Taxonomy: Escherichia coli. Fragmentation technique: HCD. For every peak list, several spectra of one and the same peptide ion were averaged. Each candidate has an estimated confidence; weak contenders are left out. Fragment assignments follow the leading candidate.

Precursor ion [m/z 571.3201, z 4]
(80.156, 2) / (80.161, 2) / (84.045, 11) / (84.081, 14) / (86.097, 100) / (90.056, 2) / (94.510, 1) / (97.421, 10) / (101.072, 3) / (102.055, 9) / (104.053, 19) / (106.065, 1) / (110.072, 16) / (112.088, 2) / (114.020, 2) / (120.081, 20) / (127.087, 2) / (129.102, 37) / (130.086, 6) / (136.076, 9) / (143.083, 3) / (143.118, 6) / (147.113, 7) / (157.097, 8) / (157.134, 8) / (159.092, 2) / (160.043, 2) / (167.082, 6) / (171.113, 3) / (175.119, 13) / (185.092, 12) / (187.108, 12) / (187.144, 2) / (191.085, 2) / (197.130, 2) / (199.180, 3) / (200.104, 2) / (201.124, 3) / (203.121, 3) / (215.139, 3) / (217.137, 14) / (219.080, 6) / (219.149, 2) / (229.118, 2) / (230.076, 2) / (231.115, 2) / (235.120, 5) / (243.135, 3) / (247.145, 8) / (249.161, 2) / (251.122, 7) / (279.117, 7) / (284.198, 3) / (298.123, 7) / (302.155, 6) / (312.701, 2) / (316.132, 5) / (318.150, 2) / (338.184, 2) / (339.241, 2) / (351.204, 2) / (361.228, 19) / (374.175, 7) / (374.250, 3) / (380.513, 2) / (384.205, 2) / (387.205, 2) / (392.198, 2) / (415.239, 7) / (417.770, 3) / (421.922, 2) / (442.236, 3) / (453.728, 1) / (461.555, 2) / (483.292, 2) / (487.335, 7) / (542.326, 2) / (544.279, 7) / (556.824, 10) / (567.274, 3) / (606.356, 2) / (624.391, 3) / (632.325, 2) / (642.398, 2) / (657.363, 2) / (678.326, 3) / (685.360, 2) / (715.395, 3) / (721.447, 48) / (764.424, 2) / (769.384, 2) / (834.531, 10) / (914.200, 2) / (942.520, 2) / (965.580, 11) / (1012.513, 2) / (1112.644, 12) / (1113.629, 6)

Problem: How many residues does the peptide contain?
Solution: Residues: 20.

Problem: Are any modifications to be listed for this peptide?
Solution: No, nothing to report.

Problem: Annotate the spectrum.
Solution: y1 = 175.119; y3 = 374.250; y4 = 487.335; y5 = 624.391; y5^2 = 312.701; y6 = 721.447; y6^2 = 361.228; y7 = 834.531; y7^2 = 417.770; y8 = 965.580; y8^2 = 483.292; y9 = 1112.644; y9^2 = 556.824; y10^2 = 606.356; y12^2 = 715.395; b2 = 171.113; b3 = 284.198; b4 = 415.239; b6 = 657.363; a2 = 143.118; PS-CO internal = 157.097; PS-H2O internal = 167.082; PS internal = 185.092; SM-CO internal = 191.085; VP internal = 197.130; EV-CO internal = 201.124; MV-CO internal = 203.121; LE-CO internal = 215.139; SM internal = 219.080; VF-CO internal = 219.149; EV internal = 229.118; MV internal = 231.115; PH internal = 235.120; LE internal = 243.135; VF internal = 247.145; FM-CO internal = 251.122; FM internal = 279.117; PSM-H2O internal = 298.123; GIM internal = 302.155; PSM internal = 316.132; SMV internal = 318.150; MLE internal = 374.175; FML internal = 392.198; imm(E-H2O) = 84.045; imm(K-NH3) = 84.081; imm(L/I) = 86.097; imm(E) = 102.055; imm(M) = 104.053; imm(H) = 110.072; imm(R-NH3) = 112.088; imm(F) = 120.081; y9 M+1 = 1113.629

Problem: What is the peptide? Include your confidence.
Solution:
1. IGIMLEVPSMVFMLPHLAKR: 99%

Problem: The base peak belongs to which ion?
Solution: m/z 86.097 corresponds to imm(L/I), i.e. the immonium ion of leucine or isoleucine.

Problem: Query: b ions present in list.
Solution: b2, b3, b4 and b6.